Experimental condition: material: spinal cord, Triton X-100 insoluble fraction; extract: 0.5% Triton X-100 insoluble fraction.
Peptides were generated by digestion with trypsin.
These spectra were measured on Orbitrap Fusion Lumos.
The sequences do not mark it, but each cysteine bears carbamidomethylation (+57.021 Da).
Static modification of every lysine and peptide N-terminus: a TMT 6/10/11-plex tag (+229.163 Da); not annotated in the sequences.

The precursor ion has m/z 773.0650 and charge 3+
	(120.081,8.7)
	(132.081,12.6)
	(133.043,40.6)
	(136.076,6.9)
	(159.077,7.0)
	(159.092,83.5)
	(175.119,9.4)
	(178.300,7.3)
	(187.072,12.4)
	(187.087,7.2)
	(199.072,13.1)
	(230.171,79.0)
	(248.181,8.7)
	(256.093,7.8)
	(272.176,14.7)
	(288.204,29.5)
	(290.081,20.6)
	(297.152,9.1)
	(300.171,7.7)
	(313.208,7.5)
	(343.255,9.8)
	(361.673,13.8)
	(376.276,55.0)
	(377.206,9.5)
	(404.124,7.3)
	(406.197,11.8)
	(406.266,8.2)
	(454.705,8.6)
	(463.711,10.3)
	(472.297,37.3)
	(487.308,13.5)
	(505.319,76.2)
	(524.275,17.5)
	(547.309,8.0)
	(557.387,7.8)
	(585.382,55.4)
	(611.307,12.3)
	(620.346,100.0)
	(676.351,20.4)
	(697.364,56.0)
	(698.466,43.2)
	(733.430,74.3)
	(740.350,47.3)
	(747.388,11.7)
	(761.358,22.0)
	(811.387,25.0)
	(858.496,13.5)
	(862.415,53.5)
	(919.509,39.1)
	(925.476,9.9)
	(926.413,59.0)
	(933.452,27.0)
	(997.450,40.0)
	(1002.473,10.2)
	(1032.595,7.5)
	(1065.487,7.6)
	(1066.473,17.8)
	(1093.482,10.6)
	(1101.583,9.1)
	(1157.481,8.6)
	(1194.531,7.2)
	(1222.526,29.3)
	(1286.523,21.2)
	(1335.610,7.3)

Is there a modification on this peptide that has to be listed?
Affirmative: oxidation on M14.

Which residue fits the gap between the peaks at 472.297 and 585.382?
The distance between the peaks is 113.085, which fits the residue mass of leucine or isoleucine (L/I), 113.084.

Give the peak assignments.
175.119  y1 +R
288.204  y2 +L
761.358  y6
343.255  b1 +I
472.297  b2 +E
585.382  b3 +L
698.466  b4 +L
858.496  b5 +C
1101.583  b7 +QD
697.364  y6-CH4SO
925.476  y8-CH4SO
557.387  a3
133.043  Imm-C(cam)
230.171  intact tag

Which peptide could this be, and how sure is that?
{"IELLCQDQVLDPNM[+15.9949]DLR": "almost certain, 99%"}
Looks chimeric with: M[+15.9949]FSEADACELWIDEK [z=3] - y1 376.276, y2 505.319, b2 524.275, b3 611.307, y3 620.346, y4 733.430, b4 740.350, b5 811.387, y5 919.509, b6 926.413, b7 997.450, y6 1032.595, b8 1157.481, b9 1286.523